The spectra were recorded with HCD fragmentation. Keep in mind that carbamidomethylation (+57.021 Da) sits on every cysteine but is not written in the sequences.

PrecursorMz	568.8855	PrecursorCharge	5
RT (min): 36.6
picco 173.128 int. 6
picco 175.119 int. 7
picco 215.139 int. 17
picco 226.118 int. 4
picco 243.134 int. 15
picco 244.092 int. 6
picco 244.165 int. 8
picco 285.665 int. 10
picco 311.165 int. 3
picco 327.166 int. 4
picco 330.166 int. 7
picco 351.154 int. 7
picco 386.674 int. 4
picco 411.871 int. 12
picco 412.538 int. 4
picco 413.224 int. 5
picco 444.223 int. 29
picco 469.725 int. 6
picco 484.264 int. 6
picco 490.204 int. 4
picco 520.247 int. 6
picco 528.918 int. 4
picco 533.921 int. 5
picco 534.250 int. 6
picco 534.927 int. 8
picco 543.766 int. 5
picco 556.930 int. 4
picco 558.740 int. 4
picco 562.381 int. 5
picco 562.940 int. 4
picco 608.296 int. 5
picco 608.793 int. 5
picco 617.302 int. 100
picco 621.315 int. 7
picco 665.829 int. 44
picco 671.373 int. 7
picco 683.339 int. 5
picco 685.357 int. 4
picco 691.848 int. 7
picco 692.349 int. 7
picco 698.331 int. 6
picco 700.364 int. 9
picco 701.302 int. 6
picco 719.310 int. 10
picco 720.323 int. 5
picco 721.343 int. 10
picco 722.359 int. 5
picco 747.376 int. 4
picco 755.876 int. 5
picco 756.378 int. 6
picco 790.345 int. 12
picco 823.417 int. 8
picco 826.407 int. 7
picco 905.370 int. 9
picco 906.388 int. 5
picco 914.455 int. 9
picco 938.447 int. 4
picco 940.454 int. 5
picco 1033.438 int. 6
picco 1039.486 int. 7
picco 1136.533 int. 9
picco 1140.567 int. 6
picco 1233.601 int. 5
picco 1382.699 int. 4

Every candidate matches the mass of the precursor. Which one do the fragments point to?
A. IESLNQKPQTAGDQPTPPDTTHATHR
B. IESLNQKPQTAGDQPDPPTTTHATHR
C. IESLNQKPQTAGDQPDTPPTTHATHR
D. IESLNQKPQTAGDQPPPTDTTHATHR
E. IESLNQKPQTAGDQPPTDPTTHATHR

Answer: D (IESLNQKPQTAGDQPPPTDTTHATHR).

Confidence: 0.99
Interpreted peaks: {"y_1": 175.119, "a_2": 215.139, "PQ internal": 226.118, "b_2": 243.134, "DQ internal": 244.092, "y_5^2": 311.165, "PQT internal": 327.166, "b_3": 330.166, "y_11^3": 411.871, "y_3": 413.224, "y_12^3": 444.223, "y_8^2": 469.725, "y_4": 484.264, "y_9^2": 520.247, "y_11-H2O^2": 608.296, "y_11-NH3^2": 608.793, "y_11^2": 617.302, "y_5": 621.315, "y_12^2": 665.829, "b_13-NH3^2": 683.339, "b_6": 685.357, "b_13^2": 691.848, "b_13^2 iso1": 692.349, "y_13-NH3^2": 721.343, "y_6": 722.359, "b_14-NH3^2": 747.376, "b_14^2": 755.876, "b_14^2 iso1": 756.378, "y_7": 823.417, "y_8": 938.447, "y_9": 1039.486, "y_10": 1136.533, "y_11": 1233.601, "b_13": 1382.699}